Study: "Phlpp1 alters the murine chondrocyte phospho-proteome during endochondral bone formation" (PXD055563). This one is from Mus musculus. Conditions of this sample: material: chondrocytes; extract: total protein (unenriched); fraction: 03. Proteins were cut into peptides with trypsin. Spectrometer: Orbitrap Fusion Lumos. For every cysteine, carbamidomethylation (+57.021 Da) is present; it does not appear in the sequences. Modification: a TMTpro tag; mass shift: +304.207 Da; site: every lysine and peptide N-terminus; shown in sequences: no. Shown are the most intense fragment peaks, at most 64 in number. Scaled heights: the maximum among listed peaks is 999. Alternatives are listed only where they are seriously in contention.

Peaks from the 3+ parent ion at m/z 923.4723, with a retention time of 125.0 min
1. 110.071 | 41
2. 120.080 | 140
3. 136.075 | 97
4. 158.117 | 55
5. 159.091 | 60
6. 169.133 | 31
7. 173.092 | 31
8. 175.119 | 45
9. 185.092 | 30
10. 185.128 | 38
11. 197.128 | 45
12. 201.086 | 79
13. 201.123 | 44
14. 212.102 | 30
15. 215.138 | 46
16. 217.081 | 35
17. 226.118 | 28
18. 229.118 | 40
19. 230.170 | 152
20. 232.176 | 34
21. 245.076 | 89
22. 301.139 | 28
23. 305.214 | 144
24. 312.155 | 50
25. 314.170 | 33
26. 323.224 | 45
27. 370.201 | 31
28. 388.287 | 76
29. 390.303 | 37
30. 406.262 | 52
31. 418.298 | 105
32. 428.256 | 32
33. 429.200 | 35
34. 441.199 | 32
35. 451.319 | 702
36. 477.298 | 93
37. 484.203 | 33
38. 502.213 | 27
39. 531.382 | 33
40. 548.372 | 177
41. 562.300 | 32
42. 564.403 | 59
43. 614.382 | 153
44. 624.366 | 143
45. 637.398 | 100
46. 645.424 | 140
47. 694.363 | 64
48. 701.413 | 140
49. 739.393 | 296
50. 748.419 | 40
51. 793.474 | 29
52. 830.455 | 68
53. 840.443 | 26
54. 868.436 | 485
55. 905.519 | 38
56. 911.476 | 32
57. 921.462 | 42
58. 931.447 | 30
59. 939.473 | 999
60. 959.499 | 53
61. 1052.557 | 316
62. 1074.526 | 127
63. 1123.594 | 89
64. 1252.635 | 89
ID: TAFDEAIAELDTLN[+0.9840]EESYK - confident, 99%
Molecular formula: C110[13C]14H192N22[15N]4O44 | Monoisotopic mass: 2767.3937 Da | Precursor error: +0.5 ppm | Explained intensity: 73% | Backbone bonds with an ion: 15 of 18 | Protein: 14-3-3 protein beta/alpha (Ywhab, Q9CQV8) | Residues: 196-214 | Species: Mus musculus | Residues whose order the peaks leave open: L10-L13
Ion assignments:
- 120.080: imm F
- 136.075: imm Y
- 173.092: int EA-CO
- 185.128: int AI
- 197.128: int TL-H2O
- 201.086: int EA
- 201.123: int LD-CO
- 215.138: int TL
- 217.081: int DT
- 229.118: int LD
- 245.076: int DE
- 305.214: cleaved tag
- 314.170: int EAI
- 406.262: b1
- 429.200: int DEAI
- 451.319: y1
- 477.298: b2
- 614.382: y2
- 624.366: b3
- 701.413: y3
- 739.393: b4
- 830.455: y4
- 840.443: a5
- 868.436: b5
- 911.476: a6
- 921.462: b6-H2O
- 939.473: b6
- 959.499: y5
- 1052.557: b7
- 1074.526: y6
- 1123.594: b8
- 1252.635: b9